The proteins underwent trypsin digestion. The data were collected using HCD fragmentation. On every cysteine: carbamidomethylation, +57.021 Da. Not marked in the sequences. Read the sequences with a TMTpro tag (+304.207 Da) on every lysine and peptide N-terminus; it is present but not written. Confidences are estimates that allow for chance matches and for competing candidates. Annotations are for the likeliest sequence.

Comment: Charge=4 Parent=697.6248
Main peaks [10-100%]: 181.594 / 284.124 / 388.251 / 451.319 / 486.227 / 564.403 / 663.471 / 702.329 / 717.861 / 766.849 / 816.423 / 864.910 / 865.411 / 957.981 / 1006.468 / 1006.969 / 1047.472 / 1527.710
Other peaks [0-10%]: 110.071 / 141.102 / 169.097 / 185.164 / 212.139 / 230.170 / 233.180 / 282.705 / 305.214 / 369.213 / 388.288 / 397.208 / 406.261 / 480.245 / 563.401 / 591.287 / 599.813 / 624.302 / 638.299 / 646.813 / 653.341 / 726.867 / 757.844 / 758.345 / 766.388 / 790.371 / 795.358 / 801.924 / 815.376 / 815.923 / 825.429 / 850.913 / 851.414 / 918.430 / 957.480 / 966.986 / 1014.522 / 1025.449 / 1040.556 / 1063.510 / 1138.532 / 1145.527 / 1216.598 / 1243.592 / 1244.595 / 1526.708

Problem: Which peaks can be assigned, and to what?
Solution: 451.319 = y1 +K; 564.403 = y2 +L; 282.705 = y2++; 663.471 = y3 +V; 486.227 = b1 +T(ph); 795.358 = b4 +PPD; 1025.449 = b6 +TE; 1138.532 = b7 +L; 638.299 = b8++ +H; 702.329 = b9++ +Q; 766.849 = b10++ +E; 815.376 = b11++ +P; 864.910 = b12++ +V; 1006.468 = b15++ +PAD; 1040.556 = b7-H3PO4; 653.341 = b9-H3PO4++; 717.861 = b10-H3PO4++; 757.844 = b10-H2O++; 766.388 = b11-H3PO4++; 815.923 = b12-H3PO4++; 957.480 = b15-H3PO4++; 141.102 = internal-PA-CO; 169.097 = internal-PA; 284.124 = internal-PAD; 397.208 = internal-PADL; 480.245 = internal-PVPAD; 110.071 = immonium H; 305.214 = cleaved tag; 758.345 = b10-H2O++ iso1; 816.423 = b12-H3PO4++ iso1; 865.411 = b12++ iso1; 957.981 = b15-H3PO4++ iso1; 1006.969 = b15++ iso1

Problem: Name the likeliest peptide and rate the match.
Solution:
* T(ph)PPDTELHQEPVPADLVLK: secure

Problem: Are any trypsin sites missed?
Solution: None were missed.

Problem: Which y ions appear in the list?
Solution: y1, y2 and y3.